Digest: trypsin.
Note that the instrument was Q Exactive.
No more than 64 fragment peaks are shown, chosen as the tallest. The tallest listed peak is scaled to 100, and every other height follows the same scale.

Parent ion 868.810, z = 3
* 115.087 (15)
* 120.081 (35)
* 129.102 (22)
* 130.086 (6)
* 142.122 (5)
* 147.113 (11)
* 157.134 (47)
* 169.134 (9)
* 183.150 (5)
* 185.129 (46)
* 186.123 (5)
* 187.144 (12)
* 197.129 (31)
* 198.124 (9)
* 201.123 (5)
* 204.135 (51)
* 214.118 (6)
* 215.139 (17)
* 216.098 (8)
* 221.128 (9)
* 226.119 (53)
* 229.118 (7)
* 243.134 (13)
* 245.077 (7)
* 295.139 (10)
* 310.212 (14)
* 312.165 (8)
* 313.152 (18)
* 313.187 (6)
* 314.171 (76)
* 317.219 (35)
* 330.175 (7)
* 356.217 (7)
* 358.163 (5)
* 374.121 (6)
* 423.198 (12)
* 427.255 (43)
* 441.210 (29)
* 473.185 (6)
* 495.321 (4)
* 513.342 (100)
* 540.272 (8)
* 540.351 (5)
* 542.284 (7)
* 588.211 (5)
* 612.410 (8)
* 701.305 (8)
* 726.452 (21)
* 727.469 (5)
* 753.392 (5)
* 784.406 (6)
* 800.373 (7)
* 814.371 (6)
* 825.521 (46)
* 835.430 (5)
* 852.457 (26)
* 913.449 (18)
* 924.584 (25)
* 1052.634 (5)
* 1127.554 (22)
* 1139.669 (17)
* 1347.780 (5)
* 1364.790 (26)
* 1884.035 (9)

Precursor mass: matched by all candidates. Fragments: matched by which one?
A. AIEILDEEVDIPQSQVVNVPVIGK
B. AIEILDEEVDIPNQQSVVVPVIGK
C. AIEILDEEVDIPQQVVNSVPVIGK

A, i.e. AIEILDEEVDIPQSQVVNVPVIGK. Tally of matched b and y ions: 17 for A, 12 for B and 13 for C.

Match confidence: high, 99%
Annotation: y1-H2O 129.102, y1-NH3 130.086, y1 147.113, a2 157.134, int VP-CO 169.134, b2 185.129, y2-H2O 186.123, int VP 197.129, int PQ-CO 198.124, int LD-CO 201.123, y2 204.135, int VN 214.118, int IE-CO 215.139, int QS 216.098, int PQ 226.119, int LD 229.118, int IE 243.134, int DE 245.077, int PQS-H2O 295.139, int PVI 310.212, int PQS 313.152, int VVN 313.187, b3 314.171, y3 317.219, int IEI 356.217, int LDE 358.163, int DEE 374.121, b4 427.255, int PQSQ 441.210, int DEEV 473.185, y5 513.342, y6 612.410, y7 726.452, b7 784.406, y8 825.521, b8 913.449, y9 924.584, y10 1052.634, b10 1127.554, y11 1139.669, y13-NH3 1347.780, y13 1364.790